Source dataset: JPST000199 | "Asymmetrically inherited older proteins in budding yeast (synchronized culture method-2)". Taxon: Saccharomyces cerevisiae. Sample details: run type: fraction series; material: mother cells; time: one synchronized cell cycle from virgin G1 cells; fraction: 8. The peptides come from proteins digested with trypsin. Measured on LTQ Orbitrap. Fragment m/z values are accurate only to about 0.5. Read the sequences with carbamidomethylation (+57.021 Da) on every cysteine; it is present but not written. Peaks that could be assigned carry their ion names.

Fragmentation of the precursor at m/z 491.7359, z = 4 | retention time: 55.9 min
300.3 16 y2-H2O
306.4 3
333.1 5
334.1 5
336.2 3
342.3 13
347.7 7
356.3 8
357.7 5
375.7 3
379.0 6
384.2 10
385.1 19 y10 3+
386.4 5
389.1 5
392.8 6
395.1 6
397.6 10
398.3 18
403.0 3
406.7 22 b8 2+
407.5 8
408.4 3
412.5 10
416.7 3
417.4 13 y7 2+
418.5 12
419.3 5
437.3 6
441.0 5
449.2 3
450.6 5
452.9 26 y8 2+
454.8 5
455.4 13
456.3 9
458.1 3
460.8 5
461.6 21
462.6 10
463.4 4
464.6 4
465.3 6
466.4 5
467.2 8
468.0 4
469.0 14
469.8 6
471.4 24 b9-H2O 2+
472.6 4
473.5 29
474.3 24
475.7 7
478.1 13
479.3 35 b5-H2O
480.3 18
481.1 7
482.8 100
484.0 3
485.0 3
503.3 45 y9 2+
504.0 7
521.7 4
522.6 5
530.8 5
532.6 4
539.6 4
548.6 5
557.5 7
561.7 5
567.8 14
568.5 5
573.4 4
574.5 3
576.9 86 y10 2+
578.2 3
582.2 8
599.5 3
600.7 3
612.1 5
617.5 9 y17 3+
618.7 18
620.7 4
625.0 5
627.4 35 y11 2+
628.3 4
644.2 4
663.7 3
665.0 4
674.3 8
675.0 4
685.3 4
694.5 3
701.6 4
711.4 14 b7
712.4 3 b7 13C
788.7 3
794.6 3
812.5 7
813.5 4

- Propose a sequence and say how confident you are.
  NSHTGDVTFTALDTGEHR(+6) (99%)

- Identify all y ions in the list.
  y7, y8, y9, y10, y11 and y17.

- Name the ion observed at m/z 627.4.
  The ion y11 2+ gives the peak at m/z 627.4; it corresponds to the last 11 residues (TFTALDTGEHR), charge 2+.